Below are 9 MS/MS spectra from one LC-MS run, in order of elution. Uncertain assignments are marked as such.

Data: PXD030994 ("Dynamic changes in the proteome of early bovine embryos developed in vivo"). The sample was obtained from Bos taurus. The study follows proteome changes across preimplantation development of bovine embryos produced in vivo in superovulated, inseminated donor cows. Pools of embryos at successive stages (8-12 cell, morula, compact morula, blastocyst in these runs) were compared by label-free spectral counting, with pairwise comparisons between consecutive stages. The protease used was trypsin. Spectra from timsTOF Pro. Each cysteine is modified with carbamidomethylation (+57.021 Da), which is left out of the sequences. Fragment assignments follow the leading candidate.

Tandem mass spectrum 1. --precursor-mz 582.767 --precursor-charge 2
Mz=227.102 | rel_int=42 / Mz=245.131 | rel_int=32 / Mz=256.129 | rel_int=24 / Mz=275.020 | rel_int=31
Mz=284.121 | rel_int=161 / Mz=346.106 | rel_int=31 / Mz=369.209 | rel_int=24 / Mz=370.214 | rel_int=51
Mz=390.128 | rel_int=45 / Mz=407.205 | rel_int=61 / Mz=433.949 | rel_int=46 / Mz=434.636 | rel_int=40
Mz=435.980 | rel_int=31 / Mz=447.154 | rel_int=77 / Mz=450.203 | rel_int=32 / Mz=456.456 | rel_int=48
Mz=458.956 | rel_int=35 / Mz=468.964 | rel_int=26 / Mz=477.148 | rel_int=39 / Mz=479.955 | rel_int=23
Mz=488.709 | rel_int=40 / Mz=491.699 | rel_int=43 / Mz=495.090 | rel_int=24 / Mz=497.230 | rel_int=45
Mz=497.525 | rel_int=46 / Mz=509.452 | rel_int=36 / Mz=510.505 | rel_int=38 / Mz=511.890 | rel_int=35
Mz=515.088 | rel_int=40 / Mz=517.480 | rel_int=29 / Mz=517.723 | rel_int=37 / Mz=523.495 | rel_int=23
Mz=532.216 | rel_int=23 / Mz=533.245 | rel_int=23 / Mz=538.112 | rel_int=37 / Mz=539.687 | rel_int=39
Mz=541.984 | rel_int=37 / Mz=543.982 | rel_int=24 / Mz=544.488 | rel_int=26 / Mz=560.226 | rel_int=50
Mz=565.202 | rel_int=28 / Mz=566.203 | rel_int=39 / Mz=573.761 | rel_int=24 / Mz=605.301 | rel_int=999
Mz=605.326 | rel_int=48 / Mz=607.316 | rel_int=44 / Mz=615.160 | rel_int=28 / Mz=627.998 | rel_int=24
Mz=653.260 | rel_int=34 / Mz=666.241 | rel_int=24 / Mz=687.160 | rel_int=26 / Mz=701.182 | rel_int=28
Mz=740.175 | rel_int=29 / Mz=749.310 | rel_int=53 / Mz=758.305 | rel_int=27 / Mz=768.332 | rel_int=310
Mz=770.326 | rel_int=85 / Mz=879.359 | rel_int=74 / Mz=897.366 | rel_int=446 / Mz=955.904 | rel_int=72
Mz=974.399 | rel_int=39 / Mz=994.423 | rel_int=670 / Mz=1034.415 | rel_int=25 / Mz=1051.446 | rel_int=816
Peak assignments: 768.332 [y6]; 897.366 [y7]; 994.423 [y8]; 1051.446 [y9]; 879.359 [y7-H2O]; 488.709 [y8-H2O^2]; 1034.415 [y9-NH3]; 517.723 [y9-NH3^2]; 573.761 [p-H2O^2]; 227.102 [int PE]
Match: IGPEM(+15.99)PTM(+15.99)TR, probability 0.90
Share of listed intensity explained: 44%; Cleavages seen: 4 of 9; Observed mass: 1163.519 Da

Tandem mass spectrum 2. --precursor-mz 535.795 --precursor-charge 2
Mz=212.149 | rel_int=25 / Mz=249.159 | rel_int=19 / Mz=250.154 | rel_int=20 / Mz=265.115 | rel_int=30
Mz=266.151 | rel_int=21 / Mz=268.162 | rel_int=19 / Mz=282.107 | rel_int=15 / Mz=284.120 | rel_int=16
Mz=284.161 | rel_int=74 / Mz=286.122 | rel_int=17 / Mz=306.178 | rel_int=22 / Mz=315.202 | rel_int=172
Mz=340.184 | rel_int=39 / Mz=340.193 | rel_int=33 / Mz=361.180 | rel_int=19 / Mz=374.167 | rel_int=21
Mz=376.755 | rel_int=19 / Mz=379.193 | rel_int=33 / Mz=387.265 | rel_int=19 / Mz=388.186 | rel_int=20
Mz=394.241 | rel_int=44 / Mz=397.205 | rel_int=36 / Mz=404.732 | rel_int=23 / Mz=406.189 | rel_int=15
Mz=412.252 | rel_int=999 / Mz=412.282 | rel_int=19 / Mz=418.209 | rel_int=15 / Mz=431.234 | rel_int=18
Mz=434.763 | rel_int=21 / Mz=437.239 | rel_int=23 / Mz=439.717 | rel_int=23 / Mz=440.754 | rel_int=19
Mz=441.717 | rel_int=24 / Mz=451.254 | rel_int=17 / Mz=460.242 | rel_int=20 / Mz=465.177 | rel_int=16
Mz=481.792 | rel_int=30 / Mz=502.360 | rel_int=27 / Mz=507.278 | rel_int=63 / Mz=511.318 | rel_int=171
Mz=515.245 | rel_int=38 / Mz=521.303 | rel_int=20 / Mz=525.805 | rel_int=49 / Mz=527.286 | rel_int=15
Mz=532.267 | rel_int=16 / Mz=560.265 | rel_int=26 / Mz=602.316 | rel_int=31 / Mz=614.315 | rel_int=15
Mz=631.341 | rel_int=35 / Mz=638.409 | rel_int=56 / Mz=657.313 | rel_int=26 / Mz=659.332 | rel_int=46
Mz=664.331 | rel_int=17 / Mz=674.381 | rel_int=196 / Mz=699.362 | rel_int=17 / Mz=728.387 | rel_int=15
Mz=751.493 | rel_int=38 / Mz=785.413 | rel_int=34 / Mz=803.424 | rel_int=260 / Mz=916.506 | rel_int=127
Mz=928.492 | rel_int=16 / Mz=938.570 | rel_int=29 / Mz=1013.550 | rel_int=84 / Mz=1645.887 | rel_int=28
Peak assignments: 315.202 [y3]; 412.252 [y4]; 511.318 [y5]; 674.381 [y6]; 803.424 [y7]; 916.506 [y8]; 1013.550 [y9]; 507.278 [y9^2]; 268.162 [b3]; 397.205 [b4]; 560.265 [b5]; 659.332 [b6]; 394.241 [y4-H2O]; 785.413 [y7-H2O]; 250.154 [b3-H2O]; 379.193 [b4-H2O]; 631.341 [a6]; 527.286 [p-NH3^2]; 340.184 [int PLE]; 602.316 [int PLEYV]; 699.362 [int PLEYVP]
Match: GPLEYVPPAK, probability 0.99
Share of listed intensity explained: 70%; Cleavages seen: 7 of 9; Observed mass: 1069.575 Da

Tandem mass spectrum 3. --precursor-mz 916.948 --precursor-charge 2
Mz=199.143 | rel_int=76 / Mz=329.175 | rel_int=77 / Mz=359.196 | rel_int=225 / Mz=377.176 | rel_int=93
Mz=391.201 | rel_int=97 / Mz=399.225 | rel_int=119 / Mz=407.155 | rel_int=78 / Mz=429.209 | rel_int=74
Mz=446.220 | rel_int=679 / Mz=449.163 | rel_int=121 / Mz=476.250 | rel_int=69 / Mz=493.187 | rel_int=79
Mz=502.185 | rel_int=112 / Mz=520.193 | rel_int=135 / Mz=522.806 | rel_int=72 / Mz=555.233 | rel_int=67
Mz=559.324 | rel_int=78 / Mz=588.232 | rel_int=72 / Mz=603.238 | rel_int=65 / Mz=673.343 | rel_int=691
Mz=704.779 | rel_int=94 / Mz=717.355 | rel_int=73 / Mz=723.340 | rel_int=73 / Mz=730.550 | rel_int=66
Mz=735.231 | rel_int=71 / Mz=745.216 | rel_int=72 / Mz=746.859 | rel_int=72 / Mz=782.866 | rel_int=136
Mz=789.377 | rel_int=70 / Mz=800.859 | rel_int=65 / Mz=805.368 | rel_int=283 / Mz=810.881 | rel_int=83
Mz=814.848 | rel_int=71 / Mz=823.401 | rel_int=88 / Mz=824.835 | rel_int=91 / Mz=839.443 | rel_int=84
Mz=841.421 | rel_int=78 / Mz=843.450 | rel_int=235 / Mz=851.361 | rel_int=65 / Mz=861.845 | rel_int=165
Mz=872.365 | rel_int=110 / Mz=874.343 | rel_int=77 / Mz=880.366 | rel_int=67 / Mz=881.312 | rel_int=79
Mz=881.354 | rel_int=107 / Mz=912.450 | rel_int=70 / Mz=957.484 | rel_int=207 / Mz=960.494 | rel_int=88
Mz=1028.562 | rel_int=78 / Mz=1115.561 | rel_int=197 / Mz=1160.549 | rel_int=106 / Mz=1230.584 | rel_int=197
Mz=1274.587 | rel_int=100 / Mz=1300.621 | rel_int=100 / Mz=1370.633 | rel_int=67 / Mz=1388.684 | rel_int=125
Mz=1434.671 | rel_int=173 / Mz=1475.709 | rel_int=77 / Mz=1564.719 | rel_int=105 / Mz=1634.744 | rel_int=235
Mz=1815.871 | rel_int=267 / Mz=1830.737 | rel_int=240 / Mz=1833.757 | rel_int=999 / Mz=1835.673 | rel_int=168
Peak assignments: 359.196 [y3]; 446.220 [y4]; 673.343 [y6]; 843.450 [y8]; 957.484 [y9]; 1115.561 [y11]; 1230.584 [y12]; 1434.671 [y14]; 1634.744 [y16]; 199.143 [b2]; 399.225 [b4]; 805.368 [b8]; 1160.549 [b12]; 1274.587 [b13]; 1370.633 [b14-NH3]; 407.155 [int GFDS]; 449.163 [int EGFD]
Match: VVAEGFDSANGINISPDK, probability 0.99
Share of listed intensity explained: 41%; Cleavages seen: 11 of 17; Observed mass: 1831.881 Da

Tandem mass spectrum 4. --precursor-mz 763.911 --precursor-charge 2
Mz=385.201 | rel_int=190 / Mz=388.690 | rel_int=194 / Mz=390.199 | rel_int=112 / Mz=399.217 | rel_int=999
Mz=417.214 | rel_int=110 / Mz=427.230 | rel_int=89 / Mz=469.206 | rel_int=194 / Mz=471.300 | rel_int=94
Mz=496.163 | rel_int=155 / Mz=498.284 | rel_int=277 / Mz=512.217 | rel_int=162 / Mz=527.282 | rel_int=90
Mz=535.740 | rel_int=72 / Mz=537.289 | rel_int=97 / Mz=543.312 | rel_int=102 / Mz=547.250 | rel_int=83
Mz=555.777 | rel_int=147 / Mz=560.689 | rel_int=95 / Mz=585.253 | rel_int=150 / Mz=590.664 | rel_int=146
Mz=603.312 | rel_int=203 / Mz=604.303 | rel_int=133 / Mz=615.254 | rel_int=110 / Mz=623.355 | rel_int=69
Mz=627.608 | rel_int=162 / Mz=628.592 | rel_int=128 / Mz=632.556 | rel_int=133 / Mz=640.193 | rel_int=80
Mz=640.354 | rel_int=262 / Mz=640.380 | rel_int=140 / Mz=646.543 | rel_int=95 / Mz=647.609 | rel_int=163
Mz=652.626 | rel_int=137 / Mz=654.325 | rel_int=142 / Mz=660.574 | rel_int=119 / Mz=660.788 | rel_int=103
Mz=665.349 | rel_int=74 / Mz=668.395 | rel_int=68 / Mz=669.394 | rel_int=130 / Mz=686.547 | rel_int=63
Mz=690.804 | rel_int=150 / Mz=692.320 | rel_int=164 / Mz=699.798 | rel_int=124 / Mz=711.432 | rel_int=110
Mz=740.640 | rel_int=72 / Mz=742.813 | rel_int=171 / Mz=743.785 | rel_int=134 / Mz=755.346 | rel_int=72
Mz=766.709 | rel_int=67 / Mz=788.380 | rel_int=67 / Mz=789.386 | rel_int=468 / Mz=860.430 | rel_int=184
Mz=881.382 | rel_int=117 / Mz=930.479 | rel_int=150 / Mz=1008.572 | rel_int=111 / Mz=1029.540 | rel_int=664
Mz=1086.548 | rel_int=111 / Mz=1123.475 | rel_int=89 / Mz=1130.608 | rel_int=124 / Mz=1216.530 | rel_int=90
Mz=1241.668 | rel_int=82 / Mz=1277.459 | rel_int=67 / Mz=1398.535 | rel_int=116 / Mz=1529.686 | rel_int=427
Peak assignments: 603.312 [y5]; 788.380 [y7]; 930.479 [y9]; 1029.540 [y10]; 1241.668 [y12]; 399.217 [b4]; 498.284 [b5]; 668.395 [b7]
Match: GDILVVAAGQPEMVK, probability 0.90
Share of listed intensity explained: 25%; Cleavages seen: 7 of 14; Observed mass: 1525.807 Da

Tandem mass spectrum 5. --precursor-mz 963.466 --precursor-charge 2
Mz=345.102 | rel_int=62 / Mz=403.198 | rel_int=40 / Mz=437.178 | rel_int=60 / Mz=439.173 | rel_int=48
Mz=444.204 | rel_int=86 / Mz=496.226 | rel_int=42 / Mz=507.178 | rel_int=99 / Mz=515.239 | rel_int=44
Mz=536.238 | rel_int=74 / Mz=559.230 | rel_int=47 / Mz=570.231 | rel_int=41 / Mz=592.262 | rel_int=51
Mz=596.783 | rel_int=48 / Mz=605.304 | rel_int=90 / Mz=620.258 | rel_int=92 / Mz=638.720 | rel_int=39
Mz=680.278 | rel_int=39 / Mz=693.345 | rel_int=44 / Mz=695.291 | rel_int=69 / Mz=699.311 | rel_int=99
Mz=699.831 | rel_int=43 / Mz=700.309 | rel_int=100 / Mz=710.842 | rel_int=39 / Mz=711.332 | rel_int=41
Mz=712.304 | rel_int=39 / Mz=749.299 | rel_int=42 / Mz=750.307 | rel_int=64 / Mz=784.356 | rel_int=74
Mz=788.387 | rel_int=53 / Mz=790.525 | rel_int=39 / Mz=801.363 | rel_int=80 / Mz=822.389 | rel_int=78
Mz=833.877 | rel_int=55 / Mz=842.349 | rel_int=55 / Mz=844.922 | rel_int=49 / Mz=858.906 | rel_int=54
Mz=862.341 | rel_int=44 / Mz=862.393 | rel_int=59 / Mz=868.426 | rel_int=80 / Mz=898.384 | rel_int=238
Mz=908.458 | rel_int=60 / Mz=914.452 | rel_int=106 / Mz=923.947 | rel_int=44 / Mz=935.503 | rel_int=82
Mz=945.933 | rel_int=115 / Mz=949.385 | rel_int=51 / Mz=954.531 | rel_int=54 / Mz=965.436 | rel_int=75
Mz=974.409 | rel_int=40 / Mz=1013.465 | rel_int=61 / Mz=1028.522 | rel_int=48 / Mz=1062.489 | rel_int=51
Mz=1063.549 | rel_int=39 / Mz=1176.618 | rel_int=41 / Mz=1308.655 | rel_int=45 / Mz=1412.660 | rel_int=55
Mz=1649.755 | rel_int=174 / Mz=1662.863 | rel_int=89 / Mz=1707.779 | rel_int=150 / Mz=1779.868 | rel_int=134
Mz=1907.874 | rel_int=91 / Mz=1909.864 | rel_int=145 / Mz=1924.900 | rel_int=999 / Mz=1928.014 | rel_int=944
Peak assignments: 437.178 [y3]; 536.238 [y4]; 699.311 [y5]; 444.204 [b4]; 515.239 [b5]; 801.363 [b8]; 914.452 [b9]; 1707.779 [y15-H2O]
Match: LSQDASQALIEAYVDM(+15.99)R, probability 0.90
Share of listed intensity explained: 11%; Cleavages seen: 7 of 16; Observed mass: 1924.917 Da

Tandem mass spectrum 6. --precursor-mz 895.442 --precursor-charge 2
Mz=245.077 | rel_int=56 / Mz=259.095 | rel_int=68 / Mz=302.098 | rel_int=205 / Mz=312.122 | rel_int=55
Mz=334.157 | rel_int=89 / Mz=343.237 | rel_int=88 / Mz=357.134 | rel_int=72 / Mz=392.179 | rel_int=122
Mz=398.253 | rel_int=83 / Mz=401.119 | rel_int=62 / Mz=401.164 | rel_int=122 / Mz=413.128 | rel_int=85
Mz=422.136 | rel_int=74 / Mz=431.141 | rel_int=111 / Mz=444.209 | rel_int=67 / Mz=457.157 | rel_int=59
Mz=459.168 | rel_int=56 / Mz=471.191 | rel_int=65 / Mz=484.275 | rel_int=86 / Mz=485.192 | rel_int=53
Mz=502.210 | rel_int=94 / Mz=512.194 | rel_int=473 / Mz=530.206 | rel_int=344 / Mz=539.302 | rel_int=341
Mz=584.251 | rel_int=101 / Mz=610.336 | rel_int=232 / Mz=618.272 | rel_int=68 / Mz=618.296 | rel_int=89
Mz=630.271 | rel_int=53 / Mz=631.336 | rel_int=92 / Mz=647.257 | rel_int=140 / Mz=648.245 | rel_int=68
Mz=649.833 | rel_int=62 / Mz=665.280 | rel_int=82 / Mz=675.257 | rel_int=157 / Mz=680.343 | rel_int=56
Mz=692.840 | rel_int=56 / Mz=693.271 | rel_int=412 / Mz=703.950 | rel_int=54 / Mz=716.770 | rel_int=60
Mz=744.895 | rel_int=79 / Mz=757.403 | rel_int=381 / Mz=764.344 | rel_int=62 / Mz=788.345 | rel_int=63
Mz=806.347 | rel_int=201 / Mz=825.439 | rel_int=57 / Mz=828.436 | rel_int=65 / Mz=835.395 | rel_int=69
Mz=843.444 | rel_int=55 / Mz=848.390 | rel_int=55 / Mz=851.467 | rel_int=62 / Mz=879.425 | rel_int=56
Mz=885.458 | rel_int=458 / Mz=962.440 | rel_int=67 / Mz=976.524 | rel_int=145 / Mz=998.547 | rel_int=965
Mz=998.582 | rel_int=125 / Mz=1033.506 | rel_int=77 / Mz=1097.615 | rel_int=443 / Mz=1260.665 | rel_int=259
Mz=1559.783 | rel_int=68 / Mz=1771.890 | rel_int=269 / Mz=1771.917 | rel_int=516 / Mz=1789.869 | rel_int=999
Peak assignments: 539.302 [y5]; 610.336 [y6]; 757.403 [y7]; 828.436 [y8]; 885.458 [y9]; 998.547 [y10]; 1097.615 [y11]; 1260.665 [y12]; 744.895 [y14^2]; 302.098 [b3]; 431.141 [b4]; 530.206 [b5]; 693.271 [b6]; 962.440 [b9]; 413.128 [b4-H2O]; 512.194 [b5-H2O]; 675.257 [b6-H2O]; 502.210 [a5]; 1789.869 [p]; 245.077 [int DE]; 392.179 [int EVY]; 401.164 [int GDEV]
Match: EGDEVYVLGAFAGLHGR, probability 0.99
Share of listed intensity explained: 63%; Cleavages seen: 10 of 16; Observed mass: 1788.869 Da

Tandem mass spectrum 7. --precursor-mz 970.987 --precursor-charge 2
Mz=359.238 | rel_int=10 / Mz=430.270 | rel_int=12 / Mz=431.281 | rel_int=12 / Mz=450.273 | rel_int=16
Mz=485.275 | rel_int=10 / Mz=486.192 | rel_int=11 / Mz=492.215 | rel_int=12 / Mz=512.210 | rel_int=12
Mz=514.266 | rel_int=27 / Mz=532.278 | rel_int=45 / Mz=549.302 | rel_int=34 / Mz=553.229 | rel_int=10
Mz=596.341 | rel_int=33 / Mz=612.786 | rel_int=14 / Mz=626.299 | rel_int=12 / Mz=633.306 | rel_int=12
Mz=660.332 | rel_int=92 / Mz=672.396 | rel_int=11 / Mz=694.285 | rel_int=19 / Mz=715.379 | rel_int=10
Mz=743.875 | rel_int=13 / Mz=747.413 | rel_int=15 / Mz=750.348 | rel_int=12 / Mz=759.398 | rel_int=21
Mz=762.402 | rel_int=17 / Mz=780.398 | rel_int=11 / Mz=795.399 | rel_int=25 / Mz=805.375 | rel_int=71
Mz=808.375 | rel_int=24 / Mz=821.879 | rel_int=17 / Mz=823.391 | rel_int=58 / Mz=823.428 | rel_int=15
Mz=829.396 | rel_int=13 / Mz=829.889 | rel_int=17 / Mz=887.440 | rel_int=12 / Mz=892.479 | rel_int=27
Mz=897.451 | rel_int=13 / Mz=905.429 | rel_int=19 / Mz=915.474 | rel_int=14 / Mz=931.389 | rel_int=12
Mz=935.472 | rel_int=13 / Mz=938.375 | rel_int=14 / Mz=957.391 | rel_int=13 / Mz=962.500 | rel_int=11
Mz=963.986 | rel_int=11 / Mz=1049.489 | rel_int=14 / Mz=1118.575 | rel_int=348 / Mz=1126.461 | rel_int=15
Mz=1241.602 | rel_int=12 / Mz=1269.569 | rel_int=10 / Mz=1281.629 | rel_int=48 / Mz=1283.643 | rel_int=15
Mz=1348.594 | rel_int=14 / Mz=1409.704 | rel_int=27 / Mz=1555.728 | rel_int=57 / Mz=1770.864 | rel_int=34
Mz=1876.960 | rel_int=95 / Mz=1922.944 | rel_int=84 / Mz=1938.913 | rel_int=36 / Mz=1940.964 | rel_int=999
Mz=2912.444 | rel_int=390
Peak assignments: 359.238 [y3]; 430.270 [y4]; 672.396 [y6]; 892.479 [y8]; 1118.575 [y10]; 1281.629 [y11]; 1409.704 [y12]; 829.396 [y14^2]; 1770.864 [y15]; 532.278 [b5]; 660.332 [b6]; 823.391 [b7]; 1049.489 [b9]; 1269.569 [b11]; 905.429 [y16-H2O^2]; 514.266 [b5-H2O]; 759.398 [b7-CH4SO]; 805.375 [b7-H2O]; 795.399 [a7]; 1940.964 [p]
Match: LGLTM(+15.99)QYPEGYLEALAR, probability 0.99
Share of listed intensity explained: 62%; Cleavages seen: 9 of 16; Observed mass: 1939.959 Da

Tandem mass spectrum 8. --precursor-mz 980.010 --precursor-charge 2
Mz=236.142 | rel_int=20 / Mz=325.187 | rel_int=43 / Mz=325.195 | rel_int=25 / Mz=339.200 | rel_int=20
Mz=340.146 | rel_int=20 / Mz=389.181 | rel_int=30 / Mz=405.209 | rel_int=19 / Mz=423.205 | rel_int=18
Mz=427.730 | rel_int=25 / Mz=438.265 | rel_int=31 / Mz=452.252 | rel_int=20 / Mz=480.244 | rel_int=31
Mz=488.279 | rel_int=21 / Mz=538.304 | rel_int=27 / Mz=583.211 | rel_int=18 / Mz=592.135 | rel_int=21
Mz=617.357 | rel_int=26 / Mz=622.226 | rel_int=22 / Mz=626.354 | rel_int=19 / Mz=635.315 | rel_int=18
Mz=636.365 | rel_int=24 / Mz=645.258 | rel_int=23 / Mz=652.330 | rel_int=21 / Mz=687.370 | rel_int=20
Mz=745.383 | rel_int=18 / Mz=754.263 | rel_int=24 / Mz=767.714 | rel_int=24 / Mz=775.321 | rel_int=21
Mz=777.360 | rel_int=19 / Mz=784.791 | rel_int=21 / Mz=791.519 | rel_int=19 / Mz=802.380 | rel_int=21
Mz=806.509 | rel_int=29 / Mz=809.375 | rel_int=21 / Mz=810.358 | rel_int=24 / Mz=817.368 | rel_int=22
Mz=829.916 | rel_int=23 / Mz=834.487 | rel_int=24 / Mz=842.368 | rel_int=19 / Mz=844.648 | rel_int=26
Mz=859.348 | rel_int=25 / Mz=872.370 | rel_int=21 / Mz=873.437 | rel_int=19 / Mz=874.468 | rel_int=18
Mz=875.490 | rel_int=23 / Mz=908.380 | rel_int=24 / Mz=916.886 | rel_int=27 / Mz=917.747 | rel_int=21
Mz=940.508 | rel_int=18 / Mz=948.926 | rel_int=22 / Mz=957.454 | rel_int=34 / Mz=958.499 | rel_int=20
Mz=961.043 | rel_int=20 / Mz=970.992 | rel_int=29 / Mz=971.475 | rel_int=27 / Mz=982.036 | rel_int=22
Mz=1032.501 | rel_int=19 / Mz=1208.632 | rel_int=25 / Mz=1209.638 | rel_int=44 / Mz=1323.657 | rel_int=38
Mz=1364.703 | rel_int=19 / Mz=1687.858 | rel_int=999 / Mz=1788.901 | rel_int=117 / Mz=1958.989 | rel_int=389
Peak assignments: 405.209 [y3]; 617.357 [y5]; 1208.632 [y10]; 1323.657 [y11]; 1687.858 [y15]; 1788.901 [y16]; 636.365 [b7]; 970.992 [p-H2O^2]; 480.244 [int PPAVD]
Match: VATPPAVDPAEFFVLTER, probability 0.90
Share of listed intensity explained: 45%; Cleavages seen: 6 of 17; Observed mass: 1958.005 Da

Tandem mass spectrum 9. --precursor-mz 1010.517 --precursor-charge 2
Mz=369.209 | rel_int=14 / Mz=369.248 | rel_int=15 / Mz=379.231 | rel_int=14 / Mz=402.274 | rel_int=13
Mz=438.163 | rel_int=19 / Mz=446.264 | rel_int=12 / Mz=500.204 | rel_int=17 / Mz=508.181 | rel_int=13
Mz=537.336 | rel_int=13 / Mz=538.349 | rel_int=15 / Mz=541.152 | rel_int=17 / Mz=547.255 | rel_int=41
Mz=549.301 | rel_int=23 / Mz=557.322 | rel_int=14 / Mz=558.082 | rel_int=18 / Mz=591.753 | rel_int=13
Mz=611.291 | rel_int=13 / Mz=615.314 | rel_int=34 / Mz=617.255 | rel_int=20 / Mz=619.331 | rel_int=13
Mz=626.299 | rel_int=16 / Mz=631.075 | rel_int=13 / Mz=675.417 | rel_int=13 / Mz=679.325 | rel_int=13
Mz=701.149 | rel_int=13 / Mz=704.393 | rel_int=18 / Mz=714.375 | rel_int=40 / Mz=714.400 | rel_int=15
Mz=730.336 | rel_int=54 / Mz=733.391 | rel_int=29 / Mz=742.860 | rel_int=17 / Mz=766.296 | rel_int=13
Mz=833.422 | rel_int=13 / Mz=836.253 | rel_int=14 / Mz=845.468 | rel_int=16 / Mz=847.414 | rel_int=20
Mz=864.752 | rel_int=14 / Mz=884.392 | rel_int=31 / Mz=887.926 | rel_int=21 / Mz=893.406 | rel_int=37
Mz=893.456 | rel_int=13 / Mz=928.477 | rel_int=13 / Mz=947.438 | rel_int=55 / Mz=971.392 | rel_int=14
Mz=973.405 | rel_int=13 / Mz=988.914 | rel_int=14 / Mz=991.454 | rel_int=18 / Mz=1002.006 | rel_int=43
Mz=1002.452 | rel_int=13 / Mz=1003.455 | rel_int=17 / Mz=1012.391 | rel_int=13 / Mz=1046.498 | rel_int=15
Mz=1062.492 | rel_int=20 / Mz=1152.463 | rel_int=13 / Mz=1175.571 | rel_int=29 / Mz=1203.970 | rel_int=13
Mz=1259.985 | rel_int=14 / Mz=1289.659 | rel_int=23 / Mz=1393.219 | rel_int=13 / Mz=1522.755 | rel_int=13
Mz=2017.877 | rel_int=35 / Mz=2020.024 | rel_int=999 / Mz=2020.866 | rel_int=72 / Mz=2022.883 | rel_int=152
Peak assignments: 547.255 [y4]; 1062.492 [y9]; 1175.571 [y10]; 1522.755 [y13]; 845.468 [b8]; 379.231 [b4-H2O]; 714.375 [b7-H2O]; 1002.006 [p-NH3^2]
Match: LPSVTSFILDTEAVAWDR, probability 0.60
Observed mass: 2019.019 Da